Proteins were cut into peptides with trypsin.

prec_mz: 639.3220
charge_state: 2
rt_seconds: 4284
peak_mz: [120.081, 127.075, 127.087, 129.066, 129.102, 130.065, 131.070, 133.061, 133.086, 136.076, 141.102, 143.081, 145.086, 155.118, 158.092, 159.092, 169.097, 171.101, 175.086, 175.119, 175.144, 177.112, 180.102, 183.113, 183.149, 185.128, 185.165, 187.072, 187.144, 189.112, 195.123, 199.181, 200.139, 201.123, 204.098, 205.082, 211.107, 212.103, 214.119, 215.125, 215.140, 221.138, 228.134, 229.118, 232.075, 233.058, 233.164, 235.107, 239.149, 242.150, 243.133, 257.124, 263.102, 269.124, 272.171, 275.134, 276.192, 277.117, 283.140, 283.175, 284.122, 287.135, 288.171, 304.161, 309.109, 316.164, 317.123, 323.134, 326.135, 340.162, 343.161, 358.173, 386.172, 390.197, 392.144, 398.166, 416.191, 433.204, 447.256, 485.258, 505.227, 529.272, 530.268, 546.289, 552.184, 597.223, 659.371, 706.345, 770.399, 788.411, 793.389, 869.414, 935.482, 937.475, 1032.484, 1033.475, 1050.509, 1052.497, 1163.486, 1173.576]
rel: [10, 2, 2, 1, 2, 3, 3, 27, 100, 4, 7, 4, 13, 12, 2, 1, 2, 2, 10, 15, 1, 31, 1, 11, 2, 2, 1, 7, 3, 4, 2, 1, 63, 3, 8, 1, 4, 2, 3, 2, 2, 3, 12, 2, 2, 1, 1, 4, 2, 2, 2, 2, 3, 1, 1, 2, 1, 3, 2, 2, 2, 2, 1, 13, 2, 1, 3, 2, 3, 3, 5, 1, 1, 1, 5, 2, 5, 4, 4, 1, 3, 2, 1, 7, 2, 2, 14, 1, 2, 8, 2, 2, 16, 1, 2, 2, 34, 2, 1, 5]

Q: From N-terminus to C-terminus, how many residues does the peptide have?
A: Residue count: 10.

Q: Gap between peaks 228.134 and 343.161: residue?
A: A gap of 115.027 fits aspartate (D), residue mass 115.027.

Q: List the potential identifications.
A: NIDFELLEER - 99%

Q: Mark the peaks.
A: {"a2": 200.139, "y8": 1050.509, "y7": 935.482, "y1": 175.119, "y5": 659.371, "y2": 304.161, "b2": 228.134, "F immonium": 120.081, "y6": 788.411, "y4": 546.289, "b3": 343.161, "internal-DFE": 392.144, "y3": 433.204, "b2-NH3": 211.107, "internal-IDFE": 505.227, "b3-NH3": 326.135, "y6-H2O": 770.399, "y2-NH3": 287.135, "y8-NH3": 1033.475, "y1-NH3": 158.092, "internal-ELLE": 485.258}

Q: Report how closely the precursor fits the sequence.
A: With a calculated m/z of 639.3222, the error comes to -0.4 ppm.

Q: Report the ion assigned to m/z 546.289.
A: It is y4 at m/z 546.289: the last 4 residues (LEER), charge 1+.

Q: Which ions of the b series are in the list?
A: b2 and b3.

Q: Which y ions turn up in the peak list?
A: y1, y2, y3, y4, y5, y6, y7 and y8.